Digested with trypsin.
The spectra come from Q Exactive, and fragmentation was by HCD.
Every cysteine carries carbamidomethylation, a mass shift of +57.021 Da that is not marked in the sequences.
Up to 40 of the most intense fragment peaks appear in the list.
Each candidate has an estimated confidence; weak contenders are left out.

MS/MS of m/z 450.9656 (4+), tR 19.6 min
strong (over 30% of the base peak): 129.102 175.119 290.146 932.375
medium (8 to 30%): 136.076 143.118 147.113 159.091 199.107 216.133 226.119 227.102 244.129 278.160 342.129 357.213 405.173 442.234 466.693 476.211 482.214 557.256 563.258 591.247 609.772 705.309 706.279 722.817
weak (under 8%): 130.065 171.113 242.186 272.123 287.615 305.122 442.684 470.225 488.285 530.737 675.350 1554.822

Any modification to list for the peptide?
Nope.

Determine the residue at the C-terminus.
Arginine, i.e. R.

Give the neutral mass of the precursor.
The m/z less the proton mass (1.00728), all multiplied by 4, is 1799.833 Da.

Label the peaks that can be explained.
175.119 y1+ +R, 290.146 y2+ +D, 405.173 y3+ +D, 591.247 y4+ +W, 706.279 y5+ +D, 932.375 y7+ +PE, 466.693 y7++, 530.737 y8++ +K, 609.772 y10++ +AS, 722.817 y12++ +PE, 482.214 y12+++, 563.258 y14+++ +KD, 242.186 b2+ +IK, 357.213 b3+ +D, 287.615 y4-NH3++, 199.107 PE-CO internal, 216.133 SK internal, 227.102 PE internal, 244.129 KD internal, 342.129 DPE internal, 470.225 KDPE internal, 159.091 W immonium

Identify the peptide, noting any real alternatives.
IKDPEASKPEDWDDR
Confidence: 0.99

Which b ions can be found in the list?
b2 and b3.

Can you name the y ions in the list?
y1, y2, y3, y4, y5, y7, y8, y10, y12 and y14.

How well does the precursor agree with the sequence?
theoretical_mz=450.9654; error=+0.4 ppm.